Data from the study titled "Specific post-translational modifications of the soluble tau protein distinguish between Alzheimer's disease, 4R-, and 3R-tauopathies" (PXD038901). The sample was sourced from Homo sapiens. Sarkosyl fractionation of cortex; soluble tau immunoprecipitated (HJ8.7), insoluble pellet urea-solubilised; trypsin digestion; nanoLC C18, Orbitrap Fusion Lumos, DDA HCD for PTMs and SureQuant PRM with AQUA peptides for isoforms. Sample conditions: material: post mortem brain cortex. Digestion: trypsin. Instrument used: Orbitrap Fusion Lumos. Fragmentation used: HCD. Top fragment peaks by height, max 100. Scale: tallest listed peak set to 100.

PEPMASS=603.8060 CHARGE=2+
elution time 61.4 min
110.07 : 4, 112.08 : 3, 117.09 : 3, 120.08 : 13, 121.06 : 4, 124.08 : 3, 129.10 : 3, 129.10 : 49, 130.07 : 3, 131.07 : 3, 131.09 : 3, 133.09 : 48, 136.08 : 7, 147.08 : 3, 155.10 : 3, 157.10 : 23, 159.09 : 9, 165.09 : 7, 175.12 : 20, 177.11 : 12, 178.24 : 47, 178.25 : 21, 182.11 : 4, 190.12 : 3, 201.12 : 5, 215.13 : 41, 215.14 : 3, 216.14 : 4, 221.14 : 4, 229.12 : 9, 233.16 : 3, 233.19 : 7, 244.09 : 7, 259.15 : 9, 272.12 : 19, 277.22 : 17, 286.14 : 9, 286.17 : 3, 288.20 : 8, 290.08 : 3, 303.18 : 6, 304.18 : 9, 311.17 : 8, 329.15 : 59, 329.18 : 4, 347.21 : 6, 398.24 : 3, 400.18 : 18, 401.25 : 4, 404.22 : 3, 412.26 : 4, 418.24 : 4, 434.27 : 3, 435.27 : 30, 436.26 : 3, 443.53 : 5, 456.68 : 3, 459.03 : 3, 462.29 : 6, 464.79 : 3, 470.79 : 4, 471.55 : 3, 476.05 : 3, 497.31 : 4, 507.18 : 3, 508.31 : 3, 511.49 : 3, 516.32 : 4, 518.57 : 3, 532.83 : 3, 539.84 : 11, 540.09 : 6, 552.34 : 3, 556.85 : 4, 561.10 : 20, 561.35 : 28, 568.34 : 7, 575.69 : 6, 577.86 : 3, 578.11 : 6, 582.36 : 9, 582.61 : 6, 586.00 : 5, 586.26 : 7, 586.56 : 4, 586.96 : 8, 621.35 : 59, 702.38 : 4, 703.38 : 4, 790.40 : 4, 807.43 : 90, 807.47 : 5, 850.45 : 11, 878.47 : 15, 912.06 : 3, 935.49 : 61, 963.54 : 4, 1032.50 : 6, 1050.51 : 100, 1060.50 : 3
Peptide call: (carb)-LDGAWWFLR
Match probability: 90%
PTMs: carbamylation on the N-terminus
Formula: C59H79N15O13
Calculated mass: 1205.5982 Da
Bond coverage: 8 of 8
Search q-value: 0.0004
Neutral mass: 1205.597 Da
Fragment annotation: 120.08 Imm-F, 129.10 a1, 157.10 b1, 159.09 Imm-W, 175.12 y1, 244.09 internal-DGA, 272.12 b2, 288.20 y2, 329.15 b3, 400.18 b4, 404.22 y5++, 418.24 y3-NH3, 435.27 y3, 586.26 b5, 621.35 y4, 790.40 y5-NH3, 807.43 y5, 878.47 y6, 935.49 y7, 1032.50 b8, 1050.51 y8